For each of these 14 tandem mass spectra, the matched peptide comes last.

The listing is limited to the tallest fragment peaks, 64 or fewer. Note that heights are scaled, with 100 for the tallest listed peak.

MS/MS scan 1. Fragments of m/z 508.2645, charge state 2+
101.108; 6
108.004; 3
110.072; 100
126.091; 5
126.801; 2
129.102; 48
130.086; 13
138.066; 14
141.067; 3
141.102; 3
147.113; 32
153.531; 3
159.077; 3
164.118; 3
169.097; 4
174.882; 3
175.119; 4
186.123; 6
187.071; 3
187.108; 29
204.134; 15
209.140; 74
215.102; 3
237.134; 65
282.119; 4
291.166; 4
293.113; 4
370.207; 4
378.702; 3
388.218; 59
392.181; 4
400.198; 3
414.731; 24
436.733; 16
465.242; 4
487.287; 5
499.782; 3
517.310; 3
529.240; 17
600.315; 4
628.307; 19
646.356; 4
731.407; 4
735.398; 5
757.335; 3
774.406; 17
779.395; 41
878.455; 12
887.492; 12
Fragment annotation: K immonium = 101.108 | H immonium = 110.072 | y1-18 = 129.102 | y1-17 = 130.086 | y1 = 147.113 | y2-18 = 186.123 | y2-17 = 187.108 | y2 = 204.134 | a2 = 209.140 | b2 = 237.134 | y3 = 291.166 | int. YE = 293.113 | y4-18 = 370.207 | y4 = 388.218 | int. VYE = 392.181 | b3 = 400.198 | y5 = 487.287 | b4 = 529.240 | a5 = 600.315 | b5 = 628.307 | y7 = 779.395 | y8 = 878.455
Candidate peptides: {"HVYEVPSGK": "confident"}

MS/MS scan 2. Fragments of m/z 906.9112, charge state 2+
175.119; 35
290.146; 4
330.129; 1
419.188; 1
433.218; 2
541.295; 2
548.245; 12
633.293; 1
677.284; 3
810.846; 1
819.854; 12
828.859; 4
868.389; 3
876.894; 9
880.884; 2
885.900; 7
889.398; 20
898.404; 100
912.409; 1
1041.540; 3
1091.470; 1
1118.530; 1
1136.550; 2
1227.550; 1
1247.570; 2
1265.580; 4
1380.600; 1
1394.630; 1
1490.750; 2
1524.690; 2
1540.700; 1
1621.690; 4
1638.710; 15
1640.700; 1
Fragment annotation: y1 = 175.119 | y2 = 290.146 | y3 = 419.188 | b3 = 433.218 | b4 = 548.245 | b10^2 = 633.293 | b5 = 677.284 | b13-18^2 = 810.846 | b13^2 = 819.854 | precursor-17^2 = 898.404 | b9-18 = 1118.530 | b9 = 1136.550 | b10-18 = 1247.570 | b10 = 1265.580 | y11 = 1380.600 | b11 = 1394.630 | b13-17 = 1621.690 | b13 = 1638.710
Candidate peptides: {"FREDEGFVREEEDR": "confident"}

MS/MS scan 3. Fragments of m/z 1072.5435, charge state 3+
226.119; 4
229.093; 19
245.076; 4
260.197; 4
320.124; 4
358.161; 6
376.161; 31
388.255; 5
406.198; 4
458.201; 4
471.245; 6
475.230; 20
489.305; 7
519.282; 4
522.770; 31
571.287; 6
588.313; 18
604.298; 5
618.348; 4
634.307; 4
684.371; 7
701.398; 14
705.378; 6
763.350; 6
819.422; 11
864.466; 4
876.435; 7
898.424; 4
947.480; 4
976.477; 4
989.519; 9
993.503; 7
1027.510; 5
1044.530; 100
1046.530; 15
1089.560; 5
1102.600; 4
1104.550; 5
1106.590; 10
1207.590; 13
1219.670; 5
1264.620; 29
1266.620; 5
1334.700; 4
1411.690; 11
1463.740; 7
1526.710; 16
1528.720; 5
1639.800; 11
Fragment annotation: int. PQ = 226.119 | b2 = 229.093 | int. DE = 245.076 | y2 = 260.197 | int. DFG = 320.124 | int. LDE = 358.161 | b3 = 376.161 | y4 = 388.255 | int. IYE = 406.198 | b4-17 = 458.201 | int. ELLD = 471.245 | b4 = 475.230 | y5 = 489.305 | int. LIYE = 519.282 | y10^2 = 522.770 | b5-17 = 571.287 | b5 = 588.313 | y11^2 = 604.298 | y6 = 618.348 | b6-17 = 684.371 | b6 = 701.398 | y7 = 705.378 | y8 = 819.422 | b7 = 864.466 | y9 = 947.480 | b8-17 = 976.477 | b8 = 993.503 | y10-17 = 1027.510 | y10 = 1044.530 | b9-17 = 1089.560 | b9 = 1106.590 | y11 = 1207.590 | b10 = 1219.670 | y12 = 1264.620 | b11 = 1334.700 | y13 = 1411.690 | b12 = 1463.740 | y14 = 1526.710 | y15 = 1639.800
Candidate peptides: {"NNFVLIYELLDEILDFGYPQNSETGALK": "confident"}

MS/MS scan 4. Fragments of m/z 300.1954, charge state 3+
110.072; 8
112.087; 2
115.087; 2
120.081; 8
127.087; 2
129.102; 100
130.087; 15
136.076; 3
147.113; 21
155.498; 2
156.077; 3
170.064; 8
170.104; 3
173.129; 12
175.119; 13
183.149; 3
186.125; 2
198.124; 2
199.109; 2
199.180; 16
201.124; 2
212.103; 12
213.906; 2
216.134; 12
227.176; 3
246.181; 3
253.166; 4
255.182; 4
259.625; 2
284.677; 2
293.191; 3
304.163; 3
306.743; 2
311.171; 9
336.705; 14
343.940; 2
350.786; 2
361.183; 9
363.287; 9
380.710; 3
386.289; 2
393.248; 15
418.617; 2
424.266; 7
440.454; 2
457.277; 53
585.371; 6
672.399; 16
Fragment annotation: y1-18 = 129.102 | y1-17 = 130.087 | y1 = 147.113 | a2 = 199.180 | b2 = 227.176 | y2 = 246.181 | y5-17^2 = 284.677 | y5^2 = 293.191 | int. PNV = 311.171 | y6^2 = 336.705 | y7^2 = 393.248 | y4 = 457.277 | y5 = 585.371 | y6 = 672.399
Candidate peptides: {"LLSKPNVK": "confident"}

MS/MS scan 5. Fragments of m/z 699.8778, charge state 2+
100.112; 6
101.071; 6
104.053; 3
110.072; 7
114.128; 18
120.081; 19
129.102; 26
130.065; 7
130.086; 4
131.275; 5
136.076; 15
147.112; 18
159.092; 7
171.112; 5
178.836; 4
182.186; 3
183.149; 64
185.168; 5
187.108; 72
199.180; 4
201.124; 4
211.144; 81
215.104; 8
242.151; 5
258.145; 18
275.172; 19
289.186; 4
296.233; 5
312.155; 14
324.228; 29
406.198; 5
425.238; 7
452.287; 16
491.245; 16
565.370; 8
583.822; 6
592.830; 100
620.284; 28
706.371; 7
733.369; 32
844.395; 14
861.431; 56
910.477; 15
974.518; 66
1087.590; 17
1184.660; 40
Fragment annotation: Q immonium = 101.071 | y1-18 = 129.102 | y1-17 = 130.086 | y1 = 147.112 | int. PL-28 = 183.149 | a2 = 187.108 | int. PL = 211.144 | b2 = 215.104 | int. IQ = 242.151 | y2-17 = 258.145 | y2 = 275.172 | b3 = 312.155 | int. PLI = 324.228 | b4 = 425.238 | int. PLIQ = 452.287 | y4 = 491.245 | int. PLIQI = 565.370 | y10-18^2 = 583.822 | y10^2 = 592.830 | y5 = 620.284 | y6 = 733.369 | y7-17 = 844.395 | y7 = 861.431 | y8 = 974.518 | y9 = 1087.590 | y10 = 1184.660
Candidate peptides: {"DVPLIQIETDQK": "confident"}

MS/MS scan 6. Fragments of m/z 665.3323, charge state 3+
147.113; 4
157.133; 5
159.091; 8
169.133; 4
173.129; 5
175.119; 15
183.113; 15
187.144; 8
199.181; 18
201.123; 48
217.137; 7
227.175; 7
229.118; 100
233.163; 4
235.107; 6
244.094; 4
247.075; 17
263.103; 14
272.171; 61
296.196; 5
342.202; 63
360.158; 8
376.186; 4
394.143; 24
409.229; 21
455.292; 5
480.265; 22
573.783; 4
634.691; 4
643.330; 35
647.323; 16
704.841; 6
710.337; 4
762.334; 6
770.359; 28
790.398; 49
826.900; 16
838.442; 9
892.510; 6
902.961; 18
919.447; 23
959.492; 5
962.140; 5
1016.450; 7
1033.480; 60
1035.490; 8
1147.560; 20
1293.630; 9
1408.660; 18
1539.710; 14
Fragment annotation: y1 = 175.119 | int. LL-28 = 199.181 | a2 = 201.123 | int. LL = 227.175 | b2 = 229.118 | int. YA = 235.107 | int. NE = 244.094 | int. MD = 247.075 | int. DF = 263.103 | y2 = 272.171 | b3 = 342.202 | int. LMD = 360.158 | int. DFL = 376.186 | int. MDF = 394.143 | y3 = 409.229 | b4 = 455.292 | y4 = 480.265 | y9^2 = 573.783 | y5 = 643.330 | y10^2 = 647.323 | y11^2 = 704.841 | y12^2 = 770.359 | y6 = 790.398 | y13^2 = 826.900 | y7 = 919.447 | y8-17 = 1016.450 | y8 = 1033.480 | y10 = 1293.630 | y11 = 1408.660 | y12 = 1539.710
Candidate peptides: {"IDLLMDFLNEFYAHPR": "confident"}

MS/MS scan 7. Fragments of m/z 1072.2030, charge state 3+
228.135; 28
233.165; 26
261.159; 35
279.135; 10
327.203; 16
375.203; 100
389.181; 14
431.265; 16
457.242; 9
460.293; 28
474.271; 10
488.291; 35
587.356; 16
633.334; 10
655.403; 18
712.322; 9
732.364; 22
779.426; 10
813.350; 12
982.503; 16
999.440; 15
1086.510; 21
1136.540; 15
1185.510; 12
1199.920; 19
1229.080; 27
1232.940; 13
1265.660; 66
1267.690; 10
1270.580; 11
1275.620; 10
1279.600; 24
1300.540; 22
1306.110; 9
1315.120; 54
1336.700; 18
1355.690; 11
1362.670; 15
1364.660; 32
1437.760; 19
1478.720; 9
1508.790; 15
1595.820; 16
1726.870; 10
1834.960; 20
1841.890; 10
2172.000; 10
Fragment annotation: int. IN = 228.135 | a2 = 233.165 | b2 = 261.159 | int. NIV = 327.203 | b3 = 375.203 | y4 = 431.265 | a4 = 460.293 | b4 = 488.291 | b5 = 587.356 | y11^2 = 633.334 | y6 = 732.364 | y8 = 982.503 | y21^2 = 1086.510 | y11 = 1265.660 | y25-17^2 = 1270.580 | y26-17^2 = 1306.110 | y12 = 1336.700 | b14-18 = 1355.690 | y13 = 1437.760 | y14 = 1508.790 | y15 = 1595.820 | y16 = 1726.870 | y17 = 1841.890 | y21 = 2172.000
Candidate peptides: {"FINIVATGQVGDSADMSATAPSVHIWDAVNK": "confident"}

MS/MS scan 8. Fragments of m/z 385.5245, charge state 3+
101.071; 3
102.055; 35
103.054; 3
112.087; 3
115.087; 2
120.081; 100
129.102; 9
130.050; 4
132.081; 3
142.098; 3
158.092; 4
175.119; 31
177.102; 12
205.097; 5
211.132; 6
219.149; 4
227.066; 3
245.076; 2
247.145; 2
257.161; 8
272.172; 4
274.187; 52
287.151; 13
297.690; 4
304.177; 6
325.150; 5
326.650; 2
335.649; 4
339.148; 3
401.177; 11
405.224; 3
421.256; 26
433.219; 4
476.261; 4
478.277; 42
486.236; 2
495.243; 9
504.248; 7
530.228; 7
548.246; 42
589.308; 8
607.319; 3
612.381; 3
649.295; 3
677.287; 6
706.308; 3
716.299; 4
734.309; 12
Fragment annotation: E immonium = 102.055 | R-17 immonium = 112.087 | F immonium = 120.081 | y1-17 = 158.092 | y1 = 175.119 | int. GF-28 = 177.102 | int. GF = 205.097 | y3^2 = 211.132 | int. FV-28 = 219.149 | int. ED-18 = 227.066 | int. ED = 245.076 | int. FV = 247.145 | y2-17 = 257.161 | y2 = 274.187 | b2-17 = 287.151 | b2 = 304.177 | b5^2 = 339.148 | int. RED = 401.177 | a3 = 405.224 | y3 = 421.256 | b3 = 433.219 | y4 = 478.277 | y8-18^2 = 495.243 | y8^2 = 504.248 | b4 = 548.246 | y5-18 = 589.308 | y5 = 607.319 | a5 = 649.295 | b5 = 677.287 | b6-18 = 716.299 | b6 = 734.309
Candidate peptides: {"FREDEGFVR": "confident"}

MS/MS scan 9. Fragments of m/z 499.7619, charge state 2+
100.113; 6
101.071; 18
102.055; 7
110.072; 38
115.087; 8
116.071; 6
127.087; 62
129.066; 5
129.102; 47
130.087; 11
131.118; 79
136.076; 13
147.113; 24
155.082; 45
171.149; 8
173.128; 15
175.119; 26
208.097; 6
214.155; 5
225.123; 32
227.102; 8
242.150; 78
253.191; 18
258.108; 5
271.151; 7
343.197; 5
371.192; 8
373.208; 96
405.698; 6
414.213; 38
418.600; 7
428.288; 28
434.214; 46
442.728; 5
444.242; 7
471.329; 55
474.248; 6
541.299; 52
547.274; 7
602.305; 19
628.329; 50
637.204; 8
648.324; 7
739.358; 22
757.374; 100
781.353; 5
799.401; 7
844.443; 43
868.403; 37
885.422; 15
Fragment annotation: Q immonium = 101.071 | E immonium = 102.055 | y1-18 = 129.102 | y1-17 = 130.087 | y1 = 147.113 | a2 = 214.155 | b2-17 = 225.123 | int. PE = 227.102 | b2 = 242.150 | int. QE = 258.108 | y5^2 = 271.151 | a3 = 343.197 | b3 = 371.192 | y3 = 373.208 | y8-18^2 = 434.214 | y4 = 444.242 | y5 = 541.299 | y6 = 628.329 | y7-18 = 739.358 | y7 = 757.374 | y8-17 = 868.403 | y8 = 885.422
Candidate peptides: {"LQESPAPEK": "confident"}

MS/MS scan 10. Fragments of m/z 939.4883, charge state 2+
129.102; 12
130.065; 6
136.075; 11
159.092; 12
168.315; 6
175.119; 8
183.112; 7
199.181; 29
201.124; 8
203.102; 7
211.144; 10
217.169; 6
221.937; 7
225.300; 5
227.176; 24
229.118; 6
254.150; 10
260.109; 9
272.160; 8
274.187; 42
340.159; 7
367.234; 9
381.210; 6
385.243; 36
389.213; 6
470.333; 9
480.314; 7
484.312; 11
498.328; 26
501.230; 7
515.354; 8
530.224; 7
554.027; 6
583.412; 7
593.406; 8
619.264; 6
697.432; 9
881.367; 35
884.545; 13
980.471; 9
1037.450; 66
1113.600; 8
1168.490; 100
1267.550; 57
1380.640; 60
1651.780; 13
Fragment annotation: y1 = 175.119 | a2 = 199.181 | b2 = 227.176 | int. IGT-18 = 254.150 | int. IGT = 272.160 | y2 = 274.187 | b4-18 = 367.234 | b4 = 385.243 | y3 = 389.213 | a5 = 470.333 | b5-18 = 480.314 | b5 = 498.328 | b6-18 = 593.406 | y5 = 619.264 | y7 = 881.367 | y9 = 1037.450 | y10 = 1168.490 | y11 = 1267.550 | y12 = 1380.640 | y15 = 1651.780
Candidate peptides: {"LIGTLLVMGVFDDDDVR": "confident"}

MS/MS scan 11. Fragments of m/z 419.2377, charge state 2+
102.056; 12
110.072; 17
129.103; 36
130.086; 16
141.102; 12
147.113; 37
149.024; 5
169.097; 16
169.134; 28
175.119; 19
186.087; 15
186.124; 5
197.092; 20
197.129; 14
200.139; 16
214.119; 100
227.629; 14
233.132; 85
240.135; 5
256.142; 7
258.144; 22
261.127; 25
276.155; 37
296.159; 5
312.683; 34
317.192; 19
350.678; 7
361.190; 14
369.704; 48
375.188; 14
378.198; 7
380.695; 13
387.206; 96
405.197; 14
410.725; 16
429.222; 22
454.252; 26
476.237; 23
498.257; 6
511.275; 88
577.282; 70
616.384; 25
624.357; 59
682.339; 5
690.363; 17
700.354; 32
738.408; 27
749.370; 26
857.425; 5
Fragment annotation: H immonium = 110.072 | y1 = 175.119 | a2 = 186.124 | b2-17 = 197.092 | b2 = 214.119 | y4^2 = 227.629 | y5^2 = 256.142 | y6^2 = 312.683 | y3 = 317.192 | y7-17^2 = 361.190 | y7^2 = 369.704 | precursor-17^2 = 410.725 | y4 = 454.252 | y5 = 511.275 | y6 = 624.357 | y7 = 738.408
Candidate peptides: {"VNLGHAAR": "confident"}

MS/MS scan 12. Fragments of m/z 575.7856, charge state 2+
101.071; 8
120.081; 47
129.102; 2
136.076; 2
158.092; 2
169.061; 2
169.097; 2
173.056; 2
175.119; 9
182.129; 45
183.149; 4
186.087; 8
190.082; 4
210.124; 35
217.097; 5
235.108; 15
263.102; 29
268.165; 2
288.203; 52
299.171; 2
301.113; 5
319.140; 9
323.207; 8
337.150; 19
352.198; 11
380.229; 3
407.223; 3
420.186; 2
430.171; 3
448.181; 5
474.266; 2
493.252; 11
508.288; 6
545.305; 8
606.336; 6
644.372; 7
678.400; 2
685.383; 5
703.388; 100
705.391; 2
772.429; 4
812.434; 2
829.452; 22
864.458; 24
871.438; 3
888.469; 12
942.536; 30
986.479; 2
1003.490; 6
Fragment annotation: Q immonium = 101.071 | F immonium = 120.081 | y1-17 = 158.092 | int. DG = 173.056 | y1 = 175.119 | int. GQ = 186.087 | a2 = 235.108 | b2 = 263.102 | int. PLG = 268.165 | int. DGQ = 301.113 | int. GNF = 319.140 | y6^2 = 352.198 | a4 = 420.186 | b4-18 = 430.171 | b4 = 448.181 | y4 = 493.252 | y5 = 606.336 | y6 = 703.388 | y8-17 = 871.438 | y8 = 888.469 | y9 = 1003.490
Candidate peptides: {"FDGQPLGNFR": "confident"}

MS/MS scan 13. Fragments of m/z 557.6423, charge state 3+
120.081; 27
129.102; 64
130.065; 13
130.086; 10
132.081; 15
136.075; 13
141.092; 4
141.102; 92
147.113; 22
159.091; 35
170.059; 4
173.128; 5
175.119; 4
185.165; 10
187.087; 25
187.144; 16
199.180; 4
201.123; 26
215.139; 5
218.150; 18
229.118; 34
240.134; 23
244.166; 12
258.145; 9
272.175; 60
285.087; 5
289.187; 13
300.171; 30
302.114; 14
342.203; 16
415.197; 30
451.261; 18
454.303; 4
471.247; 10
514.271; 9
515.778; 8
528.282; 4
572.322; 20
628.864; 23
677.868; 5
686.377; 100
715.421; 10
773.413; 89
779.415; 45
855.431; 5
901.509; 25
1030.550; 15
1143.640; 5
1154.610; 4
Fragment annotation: y1-18 = 129.102 | y1-17 = 130.086 | y1 = 147.113 | W immonium = 159.091 | y2-17 = 201.123 | y2 = 218.150 | int. DL = 229.118 | int. EK-18 = 240.134 | int. EK = 258.145 | a2 = 272.175 | y3 = 289.187 | b2 = 300.171 | int. WD = 302.114 | int. DLL = 342.203 | b3 = 415.197 | y9^2 = 451.261 | int. DLLE = 471.247 | y10^2 = 515.778 | b4 = 528.282 | y11^2 = 572.322 | y12^2 = 628.864 | y13-17^2 = 677.868 | y13^2 = 686.377 | y8 = 773.413 | y14^2 = 779.415 | y9 = 901.509 | y10 = 1030.550 | y11 = 1143.640
Candidate peptides: {"LWDLLEKPNSSVAAK": "confident"}

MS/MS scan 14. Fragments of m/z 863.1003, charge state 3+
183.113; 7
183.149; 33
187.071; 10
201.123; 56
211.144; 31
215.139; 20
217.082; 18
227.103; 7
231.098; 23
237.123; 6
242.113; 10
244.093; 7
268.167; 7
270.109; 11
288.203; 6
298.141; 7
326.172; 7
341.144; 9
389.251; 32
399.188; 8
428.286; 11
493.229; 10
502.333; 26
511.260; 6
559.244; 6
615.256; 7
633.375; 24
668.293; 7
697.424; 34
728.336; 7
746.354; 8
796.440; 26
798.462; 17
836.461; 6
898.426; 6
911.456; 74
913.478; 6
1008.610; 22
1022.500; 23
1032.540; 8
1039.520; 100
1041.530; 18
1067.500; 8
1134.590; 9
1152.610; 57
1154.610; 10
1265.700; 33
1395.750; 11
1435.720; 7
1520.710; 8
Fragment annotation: b2-18 = 183.113 | b2 = 201.123 | int. LT = 215.139 | int. SE = 217.082 | int. TE = 231.098 | int. QD = 244.093 | y2 = 288.203 | y3 = 389.251 | b4-18 = 399.188 | y4 = 502.333 | y8-18^2 = 511.260 | b6-18 = 615.256 | y5 = 633.375 | b7-18 = 728.336 | b7 = 746.354 | y6 = 796.440 | y7 = 911.456 | y8-17 = 1022.500 | y8 = 1039.520 | y9-18 = 1134.590 | y9 = 1152.610 | y10 = 1265.700
Candidate peptides: {"TVSESELSTSATELLQDYMLTLR": "confident"}

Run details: The sample analysed here came from Mus musculus. Protease for the digest: trypsin. MS used: Q Exactive.